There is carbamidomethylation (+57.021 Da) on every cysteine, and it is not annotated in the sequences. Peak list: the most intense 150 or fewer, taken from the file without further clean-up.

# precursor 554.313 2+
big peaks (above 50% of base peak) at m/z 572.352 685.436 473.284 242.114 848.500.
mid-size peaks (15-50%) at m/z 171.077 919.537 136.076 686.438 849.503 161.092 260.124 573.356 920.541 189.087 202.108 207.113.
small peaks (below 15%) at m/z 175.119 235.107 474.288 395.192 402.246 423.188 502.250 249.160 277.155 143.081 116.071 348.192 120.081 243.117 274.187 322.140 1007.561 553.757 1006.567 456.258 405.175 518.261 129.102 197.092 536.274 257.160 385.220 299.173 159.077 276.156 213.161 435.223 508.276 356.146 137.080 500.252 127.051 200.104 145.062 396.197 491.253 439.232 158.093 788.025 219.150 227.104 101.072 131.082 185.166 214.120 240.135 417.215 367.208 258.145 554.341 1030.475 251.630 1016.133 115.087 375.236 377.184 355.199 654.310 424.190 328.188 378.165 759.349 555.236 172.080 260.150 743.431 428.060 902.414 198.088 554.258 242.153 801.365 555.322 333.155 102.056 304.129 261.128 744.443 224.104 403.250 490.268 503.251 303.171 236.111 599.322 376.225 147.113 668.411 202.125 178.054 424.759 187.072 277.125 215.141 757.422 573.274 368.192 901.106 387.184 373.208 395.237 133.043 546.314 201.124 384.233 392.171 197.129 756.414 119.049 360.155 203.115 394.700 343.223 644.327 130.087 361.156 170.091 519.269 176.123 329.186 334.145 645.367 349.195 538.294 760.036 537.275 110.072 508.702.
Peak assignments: 175.119 [y1 +R], 274.187 [y2 +V], 402.246 [y3 +Q], 473.284 [y4 +A], 572.352 [y5 +V], 685.436 [y6 +L], 343.223 [y6 2+], 848.500 [y7 +Y], 919.537 [y8 +A], 1006.567 [y9 +S], 189.087 [b2 +TS], 260.124 [b3 +A], 423.188 [b4 +Y], 536.274 [b5 +L], 158.093 [y1-NH3], 257.160 [y2-NH3], 384.233 [y3-H2O], 385.220 [y3-NH3], 456.258 [y4-NH3], 668.411 [y6-NH3], 171.077 [b2-H2O], 242.114 [b3-H2O], 405.175 [b4-H2O], 518.261 [b5-H2O], 161.092 [a2], 395.192 [a4], 508.276 [a5], 131.082 [internal-SA-CO], 159.077 [internal-SA], 185.166 [internal-LV-CO], 200.104 [internal-AQ], 207.113 [internal-AY-CO], 213.161 [internal-LV], 235.107 [internal-AY], 249.160 [internal-YL-CO], 277.155 [internal-YL], 299.173 [internal-VAQ], 304.129 [internal-SAY-H2O], 322.140 [internal-SAY], 348.192 [internal-AYL], 376.225 [internal-YLV], 435.223 [internal-SAYL], 101.072 [imm(Q)], 136.076 [imm(Y)], 137.080 [imm(Y) iso1], 172.080 [b2-H2O iso1], 176.123 [y1 iso1], 236.111 [internal-AY iso1], 243.117 [b3-H2O iso1], 261.128 [b3 iso1], 349.195 [internal-AYL iso1], 396.197 [a4 iso1], 403.250 [y3 iso1], 424.190 [b4 iso1], 474.288 [y4 iso1], 519.269 [b5-H2O iso1], 537.275 [b5 iso1], 573.356 [y5 iso1], 686.438 [y6 iso1], 849.503 [y7 iso1], 920.541 [y8 iso1]
Top candidate: TSAYLVAQVR (prob. 99%)
Elemental formula: C49H82N14O15
Monoisotopic mass: 1106.6084 Da
Matched intensity: 81%
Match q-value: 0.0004
Source protein: Efflux transporter, RND family, MFP subunit (C7S16_2767, A0AAW9CZ21)
Location: 11-20
Organism: Burkholderia thailandensis
Measured neutral mass: 1106.611 Da
Residues whose order the peaks leave open: none

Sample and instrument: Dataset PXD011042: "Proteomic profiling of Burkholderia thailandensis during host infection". Species listed for the study: Homo sapiens and Burkholderia thailandensis. Experimental condition: extract: total lysate (input); fraction: gel band 10. Digested with trypsin. Note that the instrument was Q Exactive.